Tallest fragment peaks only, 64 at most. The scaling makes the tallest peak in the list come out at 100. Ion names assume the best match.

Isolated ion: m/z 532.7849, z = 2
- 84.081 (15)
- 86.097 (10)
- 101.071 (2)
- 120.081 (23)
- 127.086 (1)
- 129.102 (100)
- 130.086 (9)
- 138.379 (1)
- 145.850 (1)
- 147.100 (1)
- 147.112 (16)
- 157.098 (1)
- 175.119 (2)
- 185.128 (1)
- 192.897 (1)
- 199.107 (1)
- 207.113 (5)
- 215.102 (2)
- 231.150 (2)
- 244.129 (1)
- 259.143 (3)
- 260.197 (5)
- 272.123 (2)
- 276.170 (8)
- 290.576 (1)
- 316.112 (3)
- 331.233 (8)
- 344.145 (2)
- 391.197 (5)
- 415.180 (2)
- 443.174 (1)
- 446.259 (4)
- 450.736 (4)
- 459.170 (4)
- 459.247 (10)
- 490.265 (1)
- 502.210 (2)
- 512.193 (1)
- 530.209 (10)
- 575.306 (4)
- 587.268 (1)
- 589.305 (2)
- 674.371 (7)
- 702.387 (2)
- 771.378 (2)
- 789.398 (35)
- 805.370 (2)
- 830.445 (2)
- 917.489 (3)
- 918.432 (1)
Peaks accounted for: {"Imm-K-NH3": 84.081, "Imm-L/I": 86.097, "Imm-F": 120.081, "y1-H2O": 129.102, "y1-NH3": 130.086, "y1": 147.112, "int(AI)": 185.128, "int(DV)": 215.102, "int(KD)": 244.129, "b2-NH3": 259.143, "y2": 260.197, "b2": 276.170, "int(EDA)": 316.112, "y3": 331.233, "int(DVE)": 344.145, "b3": 391.197, "int(VEDA)": 415.180, "y4": 446.259, "y8-NH3 2+": 450.736, "int(DVED)": 459.170, "y8 2+": 459.247, "b4": 490.265, "y5": 575.306, "y6": 674.371, "y7": 789.398, "b7": 805.370, "y8": 917.489}
Candidates, best first: {"FKDVEDAIK": 0.99}
Chemical formula: C48H77N11O16
Calculated monoisotopic mass: 1063.5550 Da
Explained intensity: 86%
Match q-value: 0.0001
Protein: Aldehyde dehydrogenase (ASPBRDRAFT_194438, A0A1L9UPC5)

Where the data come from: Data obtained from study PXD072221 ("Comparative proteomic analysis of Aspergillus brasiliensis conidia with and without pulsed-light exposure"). The sample under study is from Aspergillus brasiliensis CBS 101740. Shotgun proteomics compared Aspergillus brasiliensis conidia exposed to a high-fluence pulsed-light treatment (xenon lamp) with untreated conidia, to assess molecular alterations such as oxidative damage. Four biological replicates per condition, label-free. Digested with trypsin. Acquisition was done on Q Exactive HF.